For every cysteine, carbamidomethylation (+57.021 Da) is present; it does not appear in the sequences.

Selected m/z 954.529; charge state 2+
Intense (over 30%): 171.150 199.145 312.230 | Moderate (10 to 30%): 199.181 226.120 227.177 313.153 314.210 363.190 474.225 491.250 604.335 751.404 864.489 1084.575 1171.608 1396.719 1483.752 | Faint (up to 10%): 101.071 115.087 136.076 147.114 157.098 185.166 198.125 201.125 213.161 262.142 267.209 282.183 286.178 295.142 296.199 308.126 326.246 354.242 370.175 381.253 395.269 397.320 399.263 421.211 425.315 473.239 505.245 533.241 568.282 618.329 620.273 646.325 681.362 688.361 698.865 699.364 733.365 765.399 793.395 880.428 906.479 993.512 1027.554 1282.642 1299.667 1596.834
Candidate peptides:
1) VVLISPQSGYLFIQTDK (99%)
Mods: none; Monoisotopic mass: 1907.0404 Da; Bonds covered: 15 of 16; Residues whose order the peaks leave open: none
Peak assignments:
101.071	immonium Q
136.076	immonium Y
147.114	y1
171.150	a2
185.166	int VL-CO
198.125	int PQ-CO
199.145	b2
199.181	int LI-CO
201.125	int IS
213.161	int VL
226.120	int PQ
227.177	int LI
262.142	y2
295.142	int SPQ-H2O
296.199	int LIS-H2O
308.126	int SGY
312.230	b3
313.153	int SPQ
314.210	int LIS
326.246	int VLI
363.190	y3
370.175	int PQSG
397.320	a4
421.211	int SGYL
425.315	b4
473.239	y4-H2O
474.225	y4-NH3
491.250	y4
533.241	int PQSGY
604.335	y5
646.325	int PQSGYL
698.865	y12^2
699.364	y12^2 M+1
751.404	y6
864.489	y7
1027.554	y8
1084.575	y9
1171.608	y10
1282.642	y11-NH3
1299.667	y11
1396.719	y12
1483.752	y13
1596.834	y14

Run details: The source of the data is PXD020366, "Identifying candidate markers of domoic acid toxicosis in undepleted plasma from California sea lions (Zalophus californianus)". The biological source of the sample is Zalophus californianus. Recorded for this sample: material: plasma, undepleted. Enzymatic digestion was performed using trypsin. What were the spectra measured on? Orbitrap Fusion Lumos.